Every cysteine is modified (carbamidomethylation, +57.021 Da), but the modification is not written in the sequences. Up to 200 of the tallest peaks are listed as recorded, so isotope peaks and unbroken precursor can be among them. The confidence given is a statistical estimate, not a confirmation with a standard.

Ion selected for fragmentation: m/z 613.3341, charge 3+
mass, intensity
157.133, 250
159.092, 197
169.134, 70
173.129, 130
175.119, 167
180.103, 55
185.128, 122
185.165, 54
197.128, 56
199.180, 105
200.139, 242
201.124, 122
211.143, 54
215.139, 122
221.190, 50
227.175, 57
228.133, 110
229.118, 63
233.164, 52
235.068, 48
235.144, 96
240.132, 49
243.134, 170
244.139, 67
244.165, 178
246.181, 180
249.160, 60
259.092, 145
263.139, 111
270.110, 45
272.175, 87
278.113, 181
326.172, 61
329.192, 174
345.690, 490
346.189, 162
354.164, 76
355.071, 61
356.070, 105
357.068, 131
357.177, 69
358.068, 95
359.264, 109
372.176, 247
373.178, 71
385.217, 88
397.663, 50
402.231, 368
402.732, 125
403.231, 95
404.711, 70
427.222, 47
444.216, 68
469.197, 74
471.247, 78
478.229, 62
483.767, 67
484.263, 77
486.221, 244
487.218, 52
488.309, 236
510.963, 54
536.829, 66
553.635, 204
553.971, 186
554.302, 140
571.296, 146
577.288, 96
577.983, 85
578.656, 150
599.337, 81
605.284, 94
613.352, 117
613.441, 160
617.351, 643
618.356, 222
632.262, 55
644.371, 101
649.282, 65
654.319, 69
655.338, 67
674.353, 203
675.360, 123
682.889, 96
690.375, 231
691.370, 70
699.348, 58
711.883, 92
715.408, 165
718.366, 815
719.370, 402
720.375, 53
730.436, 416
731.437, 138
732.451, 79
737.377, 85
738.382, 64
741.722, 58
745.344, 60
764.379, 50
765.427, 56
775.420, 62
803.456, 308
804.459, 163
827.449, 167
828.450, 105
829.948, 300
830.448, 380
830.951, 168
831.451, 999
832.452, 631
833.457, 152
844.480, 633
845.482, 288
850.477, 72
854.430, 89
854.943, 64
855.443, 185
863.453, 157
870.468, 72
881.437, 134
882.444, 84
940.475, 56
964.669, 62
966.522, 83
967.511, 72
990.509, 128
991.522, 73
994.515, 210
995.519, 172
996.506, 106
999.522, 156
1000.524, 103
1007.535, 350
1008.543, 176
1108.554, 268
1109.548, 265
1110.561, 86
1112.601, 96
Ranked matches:
1) IDRWFLYNIEEIVK - 99%
Formula: C88H132N20O23
Calculated monoisotopic mass: 1836.9774 Da
Backbone bonds with an ion: 11 of 13
Source protein: Carbamoyl phosphate synthase large chain, N-terminal section (carB1, O67869)
Residues: 455-468
Taxon: Aquifex aeolicus
Order taken from the database: I1-D2, V13-K14
Peaks accounted for: 831.451 (b6); 718.366 (b5); 617.351 (y5); 844.480 (y7); 832.452 (b6 isotope); 730.436 (y6); 719.370 (b5 isotope); 1007.535 (y8); 803.456 (a6); 845.482 (y7 isotope); 1108.554 (b8); 1109.548 (b8 isotope); 372.176 (int(IEE)); 486.221 (int(NIEE)); 488.309 (y4); 690.375 (a5); 618.356 (y5 isotope); 994.515 (b7); 159.092 (immonium W); 246.181 (y2); 1008.543 (y8 isotope); 995.519 (b7 isotope); 827.449 (y7-NH3); 804.459 (a6 isotope); 833.457 (b6 2nd isotope); 571.296 (b4); 731.437 (y6 isotope); 990.509 (y8-NH3); 201.124 (a2); 359.264 (y3); 828.450 (y7-NH3 isotope); 605.284 (int(DRWF)); 854.430 (y13-NH3^2); 385.217 (b3); 1110.561 (b8 2nd isotope); 966.522 (a7); 599.337 (y5-H2O); 471.247 (int(EEIV)); 354.164 (int(IEE-H2O)); 991.522 (y8-NH3 isotope); 373.178 (int(IEE) isotope); 357.177 (int(NIE)); 229.118 (b2); 720.375 (b5 2nd isotope)

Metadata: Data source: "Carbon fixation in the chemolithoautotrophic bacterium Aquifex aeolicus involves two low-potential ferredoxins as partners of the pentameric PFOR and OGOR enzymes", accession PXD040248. Sample organism: Aquifex aeolicus. Conditions of this sample: strain: VF5; material: cells; medium: SME mineral medium with H2/CO2 and thiosulfate; time: late exponential phase; extract: soluble fraction. The protease used was trypsin. Run on Q Exactive, fragmented with HCD.